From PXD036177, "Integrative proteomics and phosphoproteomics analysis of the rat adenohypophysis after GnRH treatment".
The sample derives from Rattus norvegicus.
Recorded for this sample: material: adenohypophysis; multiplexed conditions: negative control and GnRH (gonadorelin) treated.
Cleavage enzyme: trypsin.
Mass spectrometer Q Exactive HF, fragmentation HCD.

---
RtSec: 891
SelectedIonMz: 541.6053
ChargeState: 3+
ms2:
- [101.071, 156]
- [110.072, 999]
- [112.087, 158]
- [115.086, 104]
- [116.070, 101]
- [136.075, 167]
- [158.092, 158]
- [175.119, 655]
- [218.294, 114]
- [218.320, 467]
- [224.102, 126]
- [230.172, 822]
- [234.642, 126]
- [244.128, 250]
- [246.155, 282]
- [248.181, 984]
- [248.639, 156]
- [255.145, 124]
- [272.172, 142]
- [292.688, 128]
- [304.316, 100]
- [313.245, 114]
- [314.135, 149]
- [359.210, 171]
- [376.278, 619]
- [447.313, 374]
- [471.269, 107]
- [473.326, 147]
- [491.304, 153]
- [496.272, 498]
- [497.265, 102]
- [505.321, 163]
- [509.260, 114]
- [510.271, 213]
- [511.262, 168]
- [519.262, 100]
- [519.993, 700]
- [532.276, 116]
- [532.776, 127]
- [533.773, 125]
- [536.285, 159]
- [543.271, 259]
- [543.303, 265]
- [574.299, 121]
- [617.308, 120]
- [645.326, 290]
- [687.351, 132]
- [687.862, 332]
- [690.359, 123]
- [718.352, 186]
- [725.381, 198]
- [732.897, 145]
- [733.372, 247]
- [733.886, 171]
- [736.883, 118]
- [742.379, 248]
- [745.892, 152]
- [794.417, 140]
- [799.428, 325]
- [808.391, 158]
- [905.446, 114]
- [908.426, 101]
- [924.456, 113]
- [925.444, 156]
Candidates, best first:
- [+229.1629]-QSDGTPYSSAQPR | almost certain
Formula: C65[13C]4H108N19[15N]O25
Error: +2.6 ppm
Matched intensity: 23%
Cleavages seen: 7 of 12
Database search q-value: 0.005
Protein: G protein-regulated inducer of neurite outgrowth 1 (Gprin1, A0A8I6AJM0)
Position in protein: 632-644
Precursor neutral mass: 1621.794 Da
Order not shown by the fragments: Q1-G4, A10-Q11
Assignments: immonium Q at 101.071, immonium R-NH3 at 112.087, immonium Y at 136.075, y(1)-NH3 at 158.092, y(1) at 175.119, whole tag at 230.172, y(2)-NH3 at 255.145, y(2) at 272.172, y(4) at 471.269, b(4) at 617.308, y(6) at 645.326, a(5) at 690.359, b(5) at 718.352, y(7) at 808.391, y(8) at 905.446